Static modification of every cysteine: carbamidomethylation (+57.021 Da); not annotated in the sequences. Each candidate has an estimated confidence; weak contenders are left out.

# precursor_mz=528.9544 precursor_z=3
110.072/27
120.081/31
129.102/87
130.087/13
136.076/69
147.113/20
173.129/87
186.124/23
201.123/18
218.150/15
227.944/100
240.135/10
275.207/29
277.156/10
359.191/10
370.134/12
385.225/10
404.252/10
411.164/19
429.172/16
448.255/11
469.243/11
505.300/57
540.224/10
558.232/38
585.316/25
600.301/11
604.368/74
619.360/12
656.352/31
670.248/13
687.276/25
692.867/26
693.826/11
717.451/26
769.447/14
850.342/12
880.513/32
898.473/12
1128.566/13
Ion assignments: 147.113 y1 +K | 218.150 y2 +A | 448.255 y4 +MV | 585.316 y5 +H | 656.352 y6 +A | 769.447 y7 +L | 385.225 y7++ | 898.473 y8 +E | 1128.566 y10 +TE | 600.301 y11++ +A | 692.867 y13++ +GK | 201.123 b2 +TV | 129.102 y1-H2O | 130.087 y1-NH3 | 240.135 b3-H2O | 173.129 a2 | 110.072 Imm-H
Match: TVGKATEELAHMVAK, probability 0.99
Modifications: none; Theoretical neutral mass: 1583.8341 Da; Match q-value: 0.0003; Measured neutral mass: 1583.841 Da; Order taken from the database: T1-V2, G3-K4, T6-E7, M12-V13

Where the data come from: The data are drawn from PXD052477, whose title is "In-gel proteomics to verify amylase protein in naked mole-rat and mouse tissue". The study covers Mus musculus and Heterocephalus glaber. Sample details: extract: in-gel tryptic digest. Proteolysis: trypsin. Mass spectrometer Orbitrap Exploris 480, fragmentation HCD.